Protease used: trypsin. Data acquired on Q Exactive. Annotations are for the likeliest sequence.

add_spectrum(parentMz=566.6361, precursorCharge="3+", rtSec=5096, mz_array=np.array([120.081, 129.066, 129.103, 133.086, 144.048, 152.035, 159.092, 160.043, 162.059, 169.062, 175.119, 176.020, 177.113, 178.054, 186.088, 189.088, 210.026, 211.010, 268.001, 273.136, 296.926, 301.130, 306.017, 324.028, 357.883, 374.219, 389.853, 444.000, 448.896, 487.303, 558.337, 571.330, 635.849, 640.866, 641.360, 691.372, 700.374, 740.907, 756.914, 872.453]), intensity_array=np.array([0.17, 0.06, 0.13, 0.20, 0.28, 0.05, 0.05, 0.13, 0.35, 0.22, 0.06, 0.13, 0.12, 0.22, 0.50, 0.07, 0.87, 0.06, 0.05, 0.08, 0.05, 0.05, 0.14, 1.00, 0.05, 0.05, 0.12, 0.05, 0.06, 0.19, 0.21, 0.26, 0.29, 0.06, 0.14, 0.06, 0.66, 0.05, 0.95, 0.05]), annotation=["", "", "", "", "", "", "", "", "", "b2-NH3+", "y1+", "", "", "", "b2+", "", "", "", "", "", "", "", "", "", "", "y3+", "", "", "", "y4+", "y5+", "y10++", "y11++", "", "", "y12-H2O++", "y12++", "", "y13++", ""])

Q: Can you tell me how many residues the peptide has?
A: Length: 15 residues.

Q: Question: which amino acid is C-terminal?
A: It is arginine (R).

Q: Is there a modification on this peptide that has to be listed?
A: The answer is no.

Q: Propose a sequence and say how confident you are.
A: GQLEEARNELAIAQR (99%)